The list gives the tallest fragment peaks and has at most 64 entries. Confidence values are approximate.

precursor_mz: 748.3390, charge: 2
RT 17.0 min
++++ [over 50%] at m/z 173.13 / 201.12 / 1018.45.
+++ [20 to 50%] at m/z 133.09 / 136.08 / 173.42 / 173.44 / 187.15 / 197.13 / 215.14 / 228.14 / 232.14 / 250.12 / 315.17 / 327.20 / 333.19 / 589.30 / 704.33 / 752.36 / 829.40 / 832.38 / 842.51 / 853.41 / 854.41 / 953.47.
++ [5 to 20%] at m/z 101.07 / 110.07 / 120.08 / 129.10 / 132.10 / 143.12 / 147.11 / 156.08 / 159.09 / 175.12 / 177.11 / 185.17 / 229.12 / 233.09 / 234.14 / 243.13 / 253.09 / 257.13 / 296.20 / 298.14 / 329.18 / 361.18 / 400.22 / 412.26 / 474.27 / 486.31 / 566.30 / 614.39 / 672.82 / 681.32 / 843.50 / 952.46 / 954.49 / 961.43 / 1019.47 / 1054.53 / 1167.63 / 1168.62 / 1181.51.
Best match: SLNYGEQDDLEGR
Assignment confidence: firm, 99%
Competing matches: -
Molecular formula: C61H94N18O26 | Matched intensity: 36% | Cleavages seen: 11 of 12 | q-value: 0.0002 | Measured neutral mass: 1494.663 Da
Fragment annotation:
101.07 immonium Q
136.08 immonium Y
173.13 a2
175.12 y1
201.12 b2
232.14 y2
298.14 b3-NH3
315.17 b3
361.18 y3
474.27 y4
589.30 y5
704.33 y6
832.38 y7
961.43 y8
1018.45 y9
1181.51 y10

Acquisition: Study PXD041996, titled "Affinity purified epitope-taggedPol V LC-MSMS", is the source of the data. Biological source: Arabidopsis thaliana. Recorded for this sample: strain: T87 cell line; material: cultured cells; genotype: stably expressing 3xFLAG-10xHis-NRPE1 and GFP; extract: anti-FLAG affinity purified Pol V complex; medium: JPL3 medium. The digesting enzyme was trypsin. Recorded with HCD fragmentation (instrument: Q Exactive).